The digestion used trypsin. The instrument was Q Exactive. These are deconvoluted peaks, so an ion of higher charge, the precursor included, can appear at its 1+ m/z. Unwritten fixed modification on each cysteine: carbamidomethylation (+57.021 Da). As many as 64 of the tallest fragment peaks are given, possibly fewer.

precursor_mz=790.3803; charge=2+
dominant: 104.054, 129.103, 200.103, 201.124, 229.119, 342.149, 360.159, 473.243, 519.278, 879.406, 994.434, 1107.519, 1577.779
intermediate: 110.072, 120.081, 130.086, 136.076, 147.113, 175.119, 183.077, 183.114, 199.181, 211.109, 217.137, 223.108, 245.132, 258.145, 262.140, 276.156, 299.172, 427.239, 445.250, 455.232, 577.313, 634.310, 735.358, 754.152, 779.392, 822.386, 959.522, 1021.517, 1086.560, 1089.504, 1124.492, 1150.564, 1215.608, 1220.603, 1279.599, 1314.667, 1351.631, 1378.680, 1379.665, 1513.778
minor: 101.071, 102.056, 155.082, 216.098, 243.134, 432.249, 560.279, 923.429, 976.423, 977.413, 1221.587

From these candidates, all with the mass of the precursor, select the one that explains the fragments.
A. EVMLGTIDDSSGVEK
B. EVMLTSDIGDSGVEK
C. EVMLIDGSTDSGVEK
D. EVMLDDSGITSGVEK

Option: C; peptide: EVMLIDGSTDSGVEK. Matched b and y ions stand at 10 for A, 11 for B, 15 for C and 10 for D.

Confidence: 0.99
What each peak is: 102.056 a1; 104.054 immonium M; 129.103 y1-H2O; 130.086 y1-NH3; 147.113 y1; 201.124 a2; 211.109 b2-H2O; 217.137 internal ML-CO; 229.119 b2; 245.132 internal ML; 258.145 y2-H2O; 276.156 y2; 342.149 b3-H2O; 360.159 b3; 432.249 y4; 445.250 a4; 455.232 b4-H2O; 473.243 b4; 519.278 y5; 634.310 y6; 735.358 y7; 822.386 y8; 879.406 y9; 976.423 y10-H2O; 977.413 y10-NH3; 994.434 y10; 1089.504 y11-H2O; 1107.519 y11; 1220.603 y12; 1351.631 y13